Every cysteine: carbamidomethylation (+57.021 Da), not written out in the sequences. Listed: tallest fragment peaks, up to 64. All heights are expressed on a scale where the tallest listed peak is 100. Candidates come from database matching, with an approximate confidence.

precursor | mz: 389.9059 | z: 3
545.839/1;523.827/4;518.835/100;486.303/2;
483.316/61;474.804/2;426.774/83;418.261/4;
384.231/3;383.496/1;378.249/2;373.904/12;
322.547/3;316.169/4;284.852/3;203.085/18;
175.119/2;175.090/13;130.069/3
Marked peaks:
y1 +R: 175.12
y4 +PLT: 486.30
y6^2 +LR: 378.25
y7^2 +P: 426.77
y7^3: 284.85
y8^2 +L: 483.32
y8^3: 322.55
y9^2 +A: 518.84
b2 +MA: 203.09
b3 +L: 316.17
y7-NH3^2: 418.26
y8-NH3^2: 474.80
a2: 175.09
precursor-NH3^3: 384.23
ID: MALPLRPLTR, probability 99%
Mods: none
Mass error: +0.1 ppm
Measured neutral mass: 1166.696 Da

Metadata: Method used for fragmentation: HCD. The peptides are synthetic standards.